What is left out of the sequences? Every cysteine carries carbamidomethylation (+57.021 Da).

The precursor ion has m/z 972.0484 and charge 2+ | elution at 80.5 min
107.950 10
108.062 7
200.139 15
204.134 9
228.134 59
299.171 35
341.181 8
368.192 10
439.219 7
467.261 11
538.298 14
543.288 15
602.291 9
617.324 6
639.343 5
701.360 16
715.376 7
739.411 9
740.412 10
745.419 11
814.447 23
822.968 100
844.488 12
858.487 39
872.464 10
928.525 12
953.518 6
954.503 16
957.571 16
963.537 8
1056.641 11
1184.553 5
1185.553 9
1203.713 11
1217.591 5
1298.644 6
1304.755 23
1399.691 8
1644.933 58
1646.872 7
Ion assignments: 204.134 y(2)+ +GK | 617.324 y(6)+ | 745.419 y(7)+ +K | 844.488 y(8)+ +V | 957.571 y(9)+ +I | 1056.641 y(10)+ +V | 1203.713 y(11)+ +F | 1304.755 y(12)+ +T | 1644.933 y(16)+ | 822.968 y(16)++ | 858.487 y(17)++ +A | 228.134 b(2)+ +NL | 299.171 b(3)+ +A | 639.343 b(7)+ | 200.139 a(2)+ | 963.537 p-NH3++ | 341.181 internal-PSGV
Top candidate: NLAPSGVTFVIVKNDALGK [secure, 99%]
Formula: C88H147N23O26
Calculated monoisotopic mass: 1942.0888 Da
Error: -3.4 ppm
Order not shown by the fragments: N1-L2, P4-V7, N14-L17, G18-K19
Probable second peptide in the scan: LVSGWTIDDSQPVPEAAR, 2+, precursor 970.99. Ions: 543.288 b(5)+ | 739.411 y(7)+ | 954.503 y(9)+ | 1184.553 y(11)+

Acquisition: Digested with trypsin. Peptides were fragmented with HCD and the spectra were recorded on Orbitrap Exploris 480.